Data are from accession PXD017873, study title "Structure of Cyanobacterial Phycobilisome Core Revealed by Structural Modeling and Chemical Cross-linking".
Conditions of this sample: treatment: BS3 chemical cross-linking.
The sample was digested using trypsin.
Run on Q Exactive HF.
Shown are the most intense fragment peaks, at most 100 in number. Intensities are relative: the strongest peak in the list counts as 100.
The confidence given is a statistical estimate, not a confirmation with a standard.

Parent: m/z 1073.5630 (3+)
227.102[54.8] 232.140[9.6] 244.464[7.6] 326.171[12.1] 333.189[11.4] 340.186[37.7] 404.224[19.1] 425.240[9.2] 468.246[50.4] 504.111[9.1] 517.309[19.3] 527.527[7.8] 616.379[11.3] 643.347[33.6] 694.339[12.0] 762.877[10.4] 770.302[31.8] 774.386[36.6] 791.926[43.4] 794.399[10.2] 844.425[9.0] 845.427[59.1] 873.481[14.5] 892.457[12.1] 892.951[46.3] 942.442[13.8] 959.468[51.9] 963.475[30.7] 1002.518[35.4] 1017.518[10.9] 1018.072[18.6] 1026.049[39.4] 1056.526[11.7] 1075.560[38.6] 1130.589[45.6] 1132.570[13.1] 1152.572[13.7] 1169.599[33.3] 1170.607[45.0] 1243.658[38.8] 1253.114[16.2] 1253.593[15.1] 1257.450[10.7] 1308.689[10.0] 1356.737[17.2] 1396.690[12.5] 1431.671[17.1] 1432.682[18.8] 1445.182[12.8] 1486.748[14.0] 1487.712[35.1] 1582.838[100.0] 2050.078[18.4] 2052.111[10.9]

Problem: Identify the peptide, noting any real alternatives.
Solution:
1) DPIVFAMANPIPEIQPELIQEDAAVIATGR (firm)

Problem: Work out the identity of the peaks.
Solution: {"227.102": "internal PE", "232.140": "y2", "326.171": "b3", "333.189": "y3", "340.186": "internal IPE", "404.224": "y4", "425.240": "b4", "468.246": "internal PEIQ", "517.309": "y5", "616.379": "y6", "643.347": "b6", "694.339": "internal PEIQPE", "774.386": "b7", "791.926": "y15^2+", "845.427": "b8", "873.481": "y9", "942.442": "b9-17", "959.468": "b9", "1002.518": "y10", "1056.526": "b10", "1130.589": "y11", "1152.572": "b11-17", "1169.599": "b11", "1170.607": "b11 isotope", "1243.658": "y12", "1356.737": "y13", "1582.838": "y15", "2050.078": "y19"}